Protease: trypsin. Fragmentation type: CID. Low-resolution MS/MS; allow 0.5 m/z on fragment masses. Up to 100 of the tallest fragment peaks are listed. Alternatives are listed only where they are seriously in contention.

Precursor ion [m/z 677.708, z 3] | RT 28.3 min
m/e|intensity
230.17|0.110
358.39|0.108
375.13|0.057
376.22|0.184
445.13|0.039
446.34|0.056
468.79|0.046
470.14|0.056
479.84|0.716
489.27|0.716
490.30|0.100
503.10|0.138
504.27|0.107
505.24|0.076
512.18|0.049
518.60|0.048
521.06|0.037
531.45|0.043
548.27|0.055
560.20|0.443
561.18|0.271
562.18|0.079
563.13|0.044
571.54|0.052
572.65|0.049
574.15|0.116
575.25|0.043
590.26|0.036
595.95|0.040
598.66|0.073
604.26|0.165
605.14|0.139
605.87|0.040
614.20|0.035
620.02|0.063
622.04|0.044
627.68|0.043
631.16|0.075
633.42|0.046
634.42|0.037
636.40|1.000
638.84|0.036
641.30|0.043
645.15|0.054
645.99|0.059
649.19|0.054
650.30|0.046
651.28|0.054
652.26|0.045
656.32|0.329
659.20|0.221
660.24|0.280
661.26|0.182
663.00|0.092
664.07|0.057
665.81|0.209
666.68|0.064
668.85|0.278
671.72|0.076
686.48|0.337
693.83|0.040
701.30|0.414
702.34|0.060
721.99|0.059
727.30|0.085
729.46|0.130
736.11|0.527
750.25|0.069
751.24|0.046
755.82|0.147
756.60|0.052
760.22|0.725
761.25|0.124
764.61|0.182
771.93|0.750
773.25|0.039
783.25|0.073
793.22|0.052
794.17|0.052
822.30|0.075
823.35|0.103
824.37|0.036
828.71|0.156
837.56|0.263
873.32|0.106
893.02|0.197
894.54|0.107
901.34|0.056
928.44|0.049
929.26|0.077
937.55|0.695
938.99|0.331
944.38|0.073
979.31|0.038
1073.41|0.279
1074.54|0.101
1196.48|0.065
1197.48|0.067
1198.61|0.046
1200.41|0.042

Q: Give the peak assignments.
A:
376.22	y1
489.27	y2
604.26	y3
701.30	y4
479.84	y6 2+
636.40	y9 2+
693.83	y10 2+
729.46	y11 2+
837.56	y13 2+
445.13	b2
574.15	b3
645.15	b4
760.22	b5
873.32	b6
944.38	b7
1073.41	b8
665.81	b10 2+
771.93	b12 2+
490.30	y2 M+1
575.25	b3 M+1
702.34	y4 M+1
761.25	b5 M+1
1074.54	b8 M+1

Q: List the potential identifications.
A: (+229.16)-QSEADLAETRPDLK(+229.16)
Conf.: confident, 99%

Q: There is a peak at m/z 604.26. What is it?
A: The identity of the m/z 604.26 peak is y3: the last 3 residues (DLK), charge 1+.

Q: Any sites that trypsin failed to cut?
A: Zero missed sites.

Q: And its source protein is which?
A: Layilin (LAYN, Q6UX15), residues 298 to 311.